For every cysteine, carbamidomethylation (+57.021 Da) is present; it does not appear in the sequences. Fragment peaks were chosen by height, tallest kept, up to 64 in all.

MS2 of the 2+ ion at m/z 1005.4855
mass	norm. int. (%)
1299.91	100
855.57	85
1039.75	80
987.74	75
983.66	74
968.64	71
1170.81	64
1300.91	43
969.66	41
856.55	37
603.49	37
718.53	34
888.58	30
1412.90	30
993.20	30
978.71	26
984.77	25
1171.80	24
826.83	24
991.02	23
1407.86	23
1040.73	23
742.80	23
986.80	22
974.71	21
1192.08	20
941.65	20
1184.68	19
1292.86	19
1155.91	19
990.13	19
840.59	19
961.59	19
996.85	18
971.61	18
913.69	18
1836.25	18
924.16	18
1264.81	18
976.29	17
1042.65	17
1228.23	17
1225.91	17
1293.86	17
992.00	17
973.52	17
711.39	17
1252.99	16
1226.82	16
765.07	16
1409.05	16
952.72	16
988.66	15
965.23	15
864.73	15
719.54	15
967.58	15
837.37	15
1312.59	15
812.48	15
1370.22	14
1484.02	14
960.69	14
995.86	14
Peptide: YAYEAIEMALHDSEIVR
Confidence: very high, 99%
Mods: none | Elemental formula: C89H136N22O29S | Theoretical neutral mass: 2008.9564 Da | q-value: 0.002
Annotated peaks: 603.49: y5, 711.39: b6, 718.53: y6, 719.54: y6 M+1, 742.80: y13^2, 812.48: a7 or b14^2, 840.59: b7, 855.57: y7, 856.55: y7 M+1, 888.58: y15^2, 924.16: y16^2, 968.64: y8, 969.66: y8 M+1, 971.61: b8, 996.85: precursor-18^2, 1039.75: y9, 1040.73: y9 M+1, 1042.65: b9, 1170.81: y10, 1171.80: y10 M+1, 1264.81: a11, 1292.86: b11, 1293.86: b11 M+1, 1299.91: y11, 1300.91: y11 M+1, 1407.86: b12, 1409.05: b12 M+1, 1412.90: y12, 1484.02: y13

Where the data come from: Experimental condition: organism: Homo sapiens; material: ancient dental calculus; protein fraction: insoluble (GuHCl). The digest was prepared with trypsin. Expect fragment mass errors of up to 0.5 m/z.